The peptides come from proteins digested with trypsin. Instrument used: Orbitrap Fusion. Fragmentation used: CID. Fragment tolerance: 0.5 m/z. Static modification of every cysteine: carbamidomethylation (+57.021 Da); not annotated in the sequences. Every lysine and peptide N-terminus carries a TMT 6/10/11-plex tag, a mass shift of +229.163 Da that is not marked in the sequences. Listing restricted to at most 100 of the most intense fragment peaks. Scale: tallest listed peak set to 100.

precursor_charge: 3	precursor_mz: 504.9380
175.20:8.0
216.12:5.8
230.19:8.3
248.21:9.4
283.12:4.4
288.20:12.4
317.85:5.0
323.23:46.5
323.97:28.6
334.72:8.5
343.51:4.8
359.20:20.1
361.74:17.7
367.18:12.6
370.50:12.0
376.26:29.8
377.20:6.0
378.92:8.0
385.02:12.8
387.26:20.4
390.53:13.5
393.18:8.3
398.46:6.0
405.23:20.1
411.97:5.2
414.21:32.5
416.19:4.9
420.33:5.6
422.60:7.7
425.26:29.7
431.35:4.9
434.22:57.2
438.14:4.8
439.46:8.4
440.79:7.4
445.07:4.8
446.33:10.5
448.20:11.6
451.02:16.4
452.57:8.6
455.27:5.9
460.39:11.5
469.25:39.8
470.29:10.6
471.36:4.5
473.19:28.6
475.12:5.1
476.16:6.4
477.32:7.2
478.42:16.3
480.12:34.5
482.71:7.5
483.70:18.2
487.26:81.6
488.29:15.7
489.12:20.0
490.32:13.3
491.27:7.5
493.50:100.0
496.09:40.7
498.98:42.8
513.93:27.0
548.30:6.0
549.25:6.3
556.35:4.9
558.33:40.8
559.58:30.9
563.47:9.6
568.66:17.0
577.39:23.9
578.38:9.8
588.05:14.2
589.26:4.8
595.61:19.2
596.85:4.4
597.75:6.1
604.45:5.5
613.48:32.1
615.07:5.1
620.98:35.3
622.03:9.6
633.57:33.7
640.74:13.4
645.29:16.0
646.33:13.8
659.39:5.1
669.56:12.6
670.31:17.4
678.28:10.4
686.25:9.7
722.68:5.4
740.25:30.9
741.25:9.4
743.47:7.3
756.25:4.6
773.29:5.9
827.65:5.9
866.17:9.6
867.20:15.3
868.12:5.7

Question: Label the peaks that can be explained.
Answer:
y1 +R: 175.20
y2 +L: 288.20
y3 +A: 359.20
y4 +Q: 487.26
y5 +A: 558.33
y7++ +SQ: 387.26
b1 +Y: 393.18
b4 +PSY: 740.25
b5++ +S: 414.21
b6++ +Q: 478.42
b7++ +A: 513.93
b9++ +QA: 613.48
b10++ +L: 670.31
a3: 549.25
p-H2O+++: 498.98
y4 13C: 488.29
b4 13C: 741.25

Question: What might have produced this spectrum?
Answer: YPSYSQAQALR (prob. 99%)

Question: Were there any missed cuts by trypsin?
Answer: No, none.

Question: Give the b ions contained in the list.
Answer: b1, b4, b5, b6, b7, b9 and b10.

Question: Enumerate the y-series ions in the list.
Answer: y1, y2, y3, y4, y5 and y7.

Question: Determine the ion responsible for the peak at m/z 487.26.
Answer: m/z 487.26: y4, the last 4 residues (QALR), charge 1+.